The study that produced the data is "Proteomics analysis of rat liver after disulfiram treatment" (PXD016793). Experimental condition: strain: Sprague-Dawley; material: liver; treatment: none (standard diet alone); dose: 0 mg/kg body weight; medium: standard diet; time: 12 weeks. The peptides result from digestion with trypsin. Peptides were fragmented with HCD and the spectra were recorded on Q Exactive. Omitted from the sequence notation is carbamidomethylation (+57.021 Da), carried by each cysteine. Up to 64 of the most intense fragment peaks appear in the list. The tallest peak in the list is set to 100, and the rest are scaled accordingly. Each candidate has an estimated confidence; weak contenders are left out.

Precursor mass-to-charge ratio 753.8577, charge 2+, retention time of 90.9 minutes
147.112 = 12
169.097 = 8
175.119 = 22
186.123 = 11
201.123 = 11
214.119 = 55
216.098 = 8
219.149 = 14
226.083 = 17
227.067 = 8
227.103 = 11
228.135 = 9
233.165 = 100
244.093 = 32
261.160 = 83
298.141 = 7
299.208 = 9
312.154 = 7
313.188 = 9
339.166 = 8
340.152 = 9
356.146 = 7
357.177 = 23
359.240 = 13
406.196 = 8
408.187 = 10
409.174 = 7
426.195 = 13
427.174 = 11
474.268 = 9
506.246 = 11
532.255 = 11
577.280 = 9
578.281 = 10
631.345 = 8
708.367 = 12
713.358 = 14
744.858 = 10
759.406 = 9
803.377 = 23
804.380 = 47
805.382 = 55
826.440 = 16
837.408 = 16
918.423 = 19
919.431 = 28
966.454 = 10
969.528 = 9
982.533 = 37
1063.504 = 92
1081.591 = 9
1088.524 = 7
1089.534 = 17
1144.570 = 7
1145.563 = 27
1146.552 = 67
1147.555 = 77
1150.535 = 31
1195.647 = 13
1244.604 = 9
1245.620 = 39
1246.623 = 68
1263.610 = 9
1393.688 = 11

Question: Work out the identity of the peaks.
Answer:
* 175.12 = y1
* 216.10 = a2
* 226.08 = b2-18
* 227.07 = b2-17
* 244.09 = b2
* 339.17 = b3-18
* 340.15 = b3-17
* 356.15 = int. PEE
* 357.18 = b3
* 359.24 = y3
* 426.20 = b4-18
* 474.27 = y4
* 532.26 = y9^2
* 708.37 = y6
* 744.86 = precursor-18^2
* 837.41 = y7
* 966.45 = y8
* 1063.50 = y9
* 1150.54 = y10
* 1245.62 = y11-18
* 1263.61 = y11

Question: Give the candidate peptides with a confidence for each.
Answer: QDLSPEEAYDLAR (confidence 99%)

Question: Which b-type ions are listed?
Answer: b2 and b3.

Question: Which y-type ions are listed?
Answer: y1, y3, y4, y6, y7, y8, y9, y10 and y11.

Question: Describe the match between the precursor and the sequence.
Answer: The calculated value is m/z 753.8572, and the resulting error is +0.7 ppm.

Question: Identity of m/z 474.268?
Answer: The ion y4 gives the peak at m/z 474.268; it corresponds to the last 4 residues (DLAR), charge 1+.